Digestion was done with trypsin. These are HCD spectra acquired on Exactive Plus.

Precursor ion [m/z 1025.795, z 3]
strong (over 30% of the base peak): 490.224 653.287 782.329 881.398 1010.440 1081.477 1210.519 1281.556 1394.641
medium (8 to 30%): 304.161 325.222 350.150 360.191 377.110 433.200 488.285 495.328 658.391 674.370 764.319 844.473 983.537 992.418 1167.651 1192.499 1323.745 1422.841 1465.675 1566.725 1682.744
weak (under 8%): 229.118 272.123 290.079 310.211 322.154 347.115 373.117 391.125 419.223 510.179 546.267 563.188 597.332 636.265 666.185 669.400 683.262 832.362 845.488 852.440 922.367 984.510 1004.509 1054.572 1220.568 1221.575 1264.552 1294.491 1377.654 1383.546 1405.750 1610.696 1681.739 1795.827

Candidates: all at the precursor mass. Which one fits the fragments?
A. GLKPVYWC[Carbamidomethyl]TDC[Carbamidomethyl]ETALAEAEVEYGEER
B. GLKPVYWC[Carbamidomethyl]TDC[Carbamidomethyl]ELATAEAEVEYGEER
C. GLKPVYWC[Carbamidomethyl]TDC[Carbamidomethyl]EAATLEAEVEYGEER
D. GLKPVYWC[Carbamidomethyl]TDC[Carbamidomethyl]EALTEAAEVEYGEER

A

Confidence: 99%
What each peak is: 304.161 is y2, 433.200 is y3, 490.224 is y4, 653.287 is y5, 782.329 is y6, 881.398 is y7, 1010.440 is y8, 1081.477 is y9, 1210.519 is y10, 1281.556 is y11, 1394.641 is y12, 1465.675 is y13, 1566.725 is y14, 495.328 is b5, 658.391 is b6, 844.473 is b7, 1004.509 is b8, 1220.568 is b10, 1610.696 is b13, 1681.739 is b14, 636.265 is y5-NH3, 764.319 is y6-H2O, 1192.499 is y10-H2O, 832.362 is b14-H2O(2+), 229.118 is internal-EV, 272.123 is internal-AEA, 290.079 is internal-C[Carbamidomethyl]E, 322.154 is internal-YW-CO, 325.222 is internal-KPV, 347.115 is internal-WC[Carbamidomethyl], 350.150 is internal-YW, 360.191 is internal-PVY, 373.117 is internal-C[Carbamidomethyl]ET-H2O, 377.110 is internal-C[Carbamidomethyl]TD, 391.125 is internal-C[Carbamidomethyl]ET, 488.285 is internal-KPVY, 510.179 is internal-YWC[Carbamidomethyl], 546.267 is internal-PVYW, 563.188 is internal-WC[Carbamidomethyl]TD, 1221.575 is b10+i, 1682.744 is b14+i